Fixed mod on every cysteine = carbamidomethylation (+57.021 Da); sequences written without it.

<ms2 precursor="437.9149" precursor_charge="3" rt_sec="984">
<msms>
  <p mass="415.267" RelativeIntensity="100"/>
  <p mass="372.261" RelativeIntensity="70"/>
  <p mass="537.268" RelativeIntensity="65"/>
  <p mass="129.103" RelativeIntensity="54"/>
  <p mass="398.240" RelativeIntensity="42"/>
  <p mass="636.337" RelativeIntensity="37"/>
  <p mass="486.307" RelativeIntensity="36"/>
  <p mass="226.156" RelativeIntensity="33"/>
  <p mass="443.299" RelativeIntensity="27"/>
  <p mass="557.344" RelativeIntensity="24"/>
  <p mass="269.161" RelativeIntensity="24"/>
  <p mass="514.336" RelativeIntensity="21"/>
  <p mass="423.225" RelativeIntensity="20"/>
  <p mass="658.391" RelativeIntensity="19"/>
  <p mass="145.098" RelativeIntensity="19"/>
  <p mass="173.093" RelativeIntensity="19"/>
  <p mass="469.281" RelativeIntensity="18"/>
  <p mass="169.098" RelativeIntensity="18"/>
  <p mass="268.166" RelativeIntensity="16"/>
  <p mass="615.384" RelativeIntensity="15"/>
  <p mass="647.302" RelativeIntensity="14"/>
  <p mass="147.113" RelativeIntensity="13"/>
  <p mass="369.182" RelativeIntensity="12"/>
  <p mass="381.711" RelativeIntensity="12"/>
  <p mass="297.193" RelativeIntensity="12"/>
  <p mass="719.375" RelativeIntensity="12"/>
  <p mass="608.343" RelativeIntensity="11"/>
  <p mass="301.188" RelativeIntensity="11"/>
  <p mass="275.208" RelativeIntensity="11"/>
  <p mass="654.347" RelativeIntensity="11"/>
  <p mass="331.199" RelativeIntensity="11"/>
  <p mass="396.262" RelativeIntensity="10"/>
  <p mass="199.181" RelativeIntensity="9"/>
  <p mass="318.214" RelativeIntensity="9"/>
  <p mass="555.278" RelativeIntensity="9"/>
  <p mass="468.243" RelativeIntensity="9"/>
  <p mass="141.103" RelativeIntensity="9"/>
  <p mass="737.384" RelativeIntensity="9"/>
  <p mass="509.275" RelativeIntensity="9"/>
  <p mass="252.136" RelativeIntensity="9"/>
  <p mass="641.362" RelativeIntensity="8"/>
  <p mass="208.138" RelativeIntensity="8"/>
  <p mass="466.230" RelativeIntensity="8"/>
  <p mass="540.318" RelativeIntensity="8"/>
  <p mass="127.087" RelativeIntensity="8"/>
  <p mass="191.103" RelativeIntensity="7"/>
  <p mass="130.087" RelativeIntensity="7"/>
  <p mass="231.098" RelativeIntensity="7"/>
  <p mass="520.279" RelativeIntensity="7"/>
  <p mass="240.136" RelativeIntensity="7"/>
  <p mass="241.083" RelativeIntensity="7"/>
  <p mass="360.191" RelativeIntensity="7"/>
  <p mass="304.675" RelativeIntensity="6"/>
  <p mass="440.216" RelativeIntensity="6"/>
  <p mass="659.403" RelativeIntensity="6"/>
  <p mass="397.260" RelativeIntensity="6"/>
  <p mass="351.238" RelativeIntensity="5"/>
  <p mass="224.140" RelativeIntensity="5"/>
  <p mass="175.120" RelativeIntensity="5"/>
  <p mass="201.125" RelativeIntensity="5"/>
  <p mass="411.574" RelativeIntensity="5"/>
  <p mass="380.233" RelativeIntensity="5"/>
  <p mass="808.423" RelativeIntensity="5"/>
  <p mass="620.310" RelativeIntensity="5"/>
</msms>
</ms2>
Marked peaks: y_1 (147.113); y_2 (318.214); y_3 (415.267); y_3++ (208.138); y_4 (486.307); y_5 (557.344); y_6 (658.391); b_5 (555.278); b_6 (654.347); y_1-H2O (129.103); y_1-NH3 (130.087); y_2-NH3 (301.188); y_3-H2O (397.260); y_3-NH3 (398.240); y_4-NH3 (469.281); y_5-NH3 (540.318); y_6-NH3 (641.362); b_2-H2O (241.083); b_3-H2O (369.182); b_4-H2O (466.230); b_5-H2O (537.268); b_6-H2O (636.337); b_7-H2O (737.384); b_8-H2O (808.423); a_2 (231.098); PA-CO internal (141.103); TA-CO internal (145.098); PA internal (169.098); TA internal (173.093); VT internal (201.125); KP internal (226.156); AAP internal (240.136); PAV internal (268.166); PK[+43.0058] internal (269.161); KPA internal (297.193); KPAV internal (396.262)
Peptide: EEKPAVTAAPK[+43.0058]K, probability 0.90
Elemental formula: C57H98N16O19 | Calculated monoisotopic mass: 1310.7194 Da | Explained intensity: 68% | Source protein: Alpha-crystallin B chain (CRYAB, P02511) | Protein's organism: Homo sapiens | Order not shown by the fragments: E1-A5

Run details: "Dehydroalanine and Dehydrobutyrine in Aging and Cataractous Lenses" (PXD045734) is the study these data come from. Species sampled: Homo sapiens. Recorded for this sample: material: lens fiber cells; extract: urea-insoluble fraction. Digestion of the proteins employed trypsin. MS/MS on Q Exactive, fragmentation by HCD.